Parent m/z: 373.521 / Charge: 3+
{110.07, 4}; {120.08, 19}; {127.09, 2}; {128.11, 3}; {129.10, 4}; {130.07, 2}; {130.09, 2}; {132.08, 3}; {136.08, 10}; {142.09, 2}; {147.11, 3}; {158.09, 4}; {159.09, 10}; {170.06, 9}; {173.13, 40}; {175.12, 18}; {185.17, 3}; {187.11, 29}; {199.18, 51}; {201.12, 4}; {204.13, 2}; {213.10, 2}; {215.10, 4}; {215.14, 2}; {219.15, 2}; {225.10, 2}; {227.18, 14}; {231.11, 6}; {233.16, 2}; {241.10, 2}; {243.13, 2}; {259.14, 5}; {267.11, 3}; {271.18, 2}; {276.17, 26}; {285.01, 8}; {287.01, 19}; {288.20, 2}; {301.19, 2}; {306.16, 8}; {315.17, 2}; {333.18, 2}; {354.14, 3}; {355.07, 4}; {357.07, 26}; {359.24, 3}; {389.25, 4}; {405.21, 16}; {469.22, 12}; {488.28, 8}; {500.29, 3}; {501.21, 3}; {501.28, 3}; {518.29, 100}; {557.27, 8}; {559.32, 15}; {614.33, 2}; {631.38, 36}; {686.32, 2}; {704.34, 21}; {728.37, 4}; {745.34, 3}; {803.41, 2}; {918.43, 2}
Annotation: 173.13 [a2] | 187.11 [y2-NH3] | 704.34 [y6] | 120.08 [imm. F] | 557.27 [y5] | 129.10 [y1-H2O] | 201.12 [b2] | 110.07 [imm. H] | 147.11 [y1] | 501.21 [internal FSHE] | 354.14 [internal SHE] | 204.13 [y2] | 315.17 [y3-H2O] | 333.18 [y3] | 130.09 [y1-NH3] | 918.43 [y8] | 686.32 [y6-H2O] | 803.41 [y7]
Possible peptides:
- SIDVFSHEGK, probability 99%
Modifications: none; Monoisotopic mass: 1117.5404 Da; Share of listed intensity explained: 25%; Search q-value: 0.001; Taxon: Trypanosoma brucei

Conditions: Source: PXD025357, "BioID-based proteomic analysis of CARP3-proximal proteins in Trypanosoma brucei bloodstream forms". Sample source (organism): Trypanosoma brucei. Recorded for this sample: material: cells; time: bloodstream form. Cleaved with trypsin. The mass spectrometer used for acquisition was Q Exactive. Fragments with a clear isotope pattern were recalculated as singly charged ions.